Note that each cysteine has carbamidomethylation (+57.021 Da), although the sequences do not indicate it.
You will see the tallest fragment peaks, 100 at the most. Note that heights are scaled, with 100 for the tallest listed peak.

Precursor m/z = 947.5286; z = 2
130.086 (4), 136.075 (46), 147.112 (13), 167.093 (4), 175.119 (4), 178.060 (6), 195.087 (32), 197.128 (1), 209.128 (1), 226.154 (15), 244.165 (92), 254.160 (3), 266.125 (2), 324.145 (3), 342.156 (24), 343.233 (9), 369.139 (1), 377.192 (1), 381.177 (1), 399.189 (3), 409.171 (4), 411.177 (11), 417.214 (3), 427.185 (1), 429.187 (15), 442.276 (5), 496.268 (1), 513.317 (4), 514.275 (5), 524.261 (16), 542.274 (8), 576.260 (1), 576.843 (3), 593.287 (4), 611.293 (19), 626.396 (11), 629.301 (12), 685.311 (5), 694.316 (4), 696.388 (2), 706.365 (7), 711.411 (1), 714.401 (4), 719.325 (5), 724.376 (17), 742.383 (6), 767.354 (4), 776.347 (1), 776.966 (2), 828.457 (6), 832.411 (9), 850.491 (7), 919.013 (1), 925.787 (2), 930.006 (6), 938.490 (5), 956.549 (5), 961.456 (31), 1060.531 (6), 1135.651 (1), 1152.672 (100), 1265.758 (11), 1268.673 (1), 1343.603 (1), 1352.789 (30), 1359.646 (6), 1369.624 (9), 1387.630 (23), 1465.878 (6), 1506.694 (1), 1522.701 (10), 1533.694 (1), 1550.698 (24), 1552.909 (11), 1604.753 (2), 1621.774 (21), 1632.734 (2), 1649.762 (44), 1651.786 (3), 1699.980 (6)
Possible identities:
1) GHFSISIPVKSDIAPVAR 99%
Chemical formula: C86H140N24O24
Error: -2.4 ppm
Share of listed intensity explained: 46%
Protein: Alpha-2-macroglobulin (A2M, P01023)
Position in protein: 522-539
Observed mass: 1893.043 Da
Order not shown by the fragments: P8-V9, S11-D12, P15-A17
Ions assigned:
167.093,a2
175.119,y1
195.087,b2
197.128,internal-PV
324.145,b3-H2O
342.156,b3
411.177,b4-H2O
429.187,b4
442.276,y4
513.317,y5
514.275,a5
524.261,b5-H2O
542.274,b5
576.843,y11²⁺
611.293,b6-H2O
626.396,y6
629.301,b6
724.376,b7-H2O
742.383,b7
776.966,y15²⁺
828.457,y8
850.491,y16²⁺
919.013,y17²⁺
956.549,y9
1135.651,y11-NH3
1152.672,y11
1265.758,y12
1268.673,b12
1352.789,y13
1465.878,y14
1552.909,y15
1699.980,y16

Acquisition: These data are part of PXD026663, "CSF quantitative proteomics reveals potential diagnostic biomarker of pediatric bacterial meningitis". The analysed material came from Homo sapiens. Conditions of this sample: material: cerebrospinal fluid. The protein sample was treated with trypsin for digestion. The spectra were recorded on Q Exactive. Fragments with a clear isotope pattern were recalculated as singly charged ions.